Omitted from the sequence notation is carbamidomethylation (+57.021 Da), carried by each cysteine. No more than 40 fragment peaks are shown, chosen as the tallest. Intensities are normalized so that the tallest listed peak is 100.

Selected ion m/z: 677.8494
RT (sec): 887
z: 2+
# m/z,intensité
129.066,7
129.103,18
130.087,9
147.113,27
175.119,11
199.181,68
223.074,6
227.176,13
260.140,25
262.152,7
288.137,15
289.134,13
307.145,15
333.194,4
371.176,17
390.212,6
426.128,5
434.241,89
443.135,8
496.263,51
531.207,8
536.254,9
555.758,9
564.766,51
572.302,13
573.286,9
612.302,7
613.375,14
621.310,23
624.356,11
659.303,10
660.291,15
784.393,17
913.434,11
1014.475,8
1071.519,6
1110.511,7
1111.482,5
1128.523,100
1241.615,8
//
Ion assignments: {"175.12": "y1 +R", "262.15": "y2 +S", "496.26": "y4 +PH", "624.36": "y5 +K", "784.39": "y6 +C", "913.43": "y7 +E", "1014.48": "y8 +T", "1071.52": "y9 +G", "536.25": "y9^2", "1128.52": "y10 +G", "564.77": "y10^2", "1241.62": "y11 +I", "621.31": "y11^2", "227.18": "b2 +II", "1110.51": "y10-H2O", "1111.48": "y10-NH3", "555.76": "y10-H2O^2", "612.30": "y11-H2O^2", "199.18": "a2", "289.13": "internal-CK"}
Ranked matches:
- IIGGTECKPHSR	confident
Modified residues: only the fixed ones | Calculated mass: 1353.6823 Da | Precursor error: +1.4 ppm | Source protein: Chymase (CMA1, P23946) | Location: 22-33 | Organism: Homo sapiens | Measured neutral mass: 1353.684 Da | Stretches of unproven order: P9-H10

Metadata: organism=Homo sapiens. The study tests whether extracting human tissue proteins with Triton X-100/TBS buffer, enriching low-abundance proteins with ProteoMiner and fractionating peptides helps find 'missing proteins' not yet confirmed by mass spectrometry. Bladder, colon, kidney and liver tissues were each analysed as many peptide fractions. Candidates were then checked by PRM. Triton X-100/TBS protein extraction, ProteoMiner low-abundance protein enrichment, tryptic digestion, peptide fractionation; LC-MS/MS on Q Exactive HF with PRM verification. The sample: material: liver tissue; method: LC-MS/MS, Q Exactive HF. Fragment ions were generated by HCD.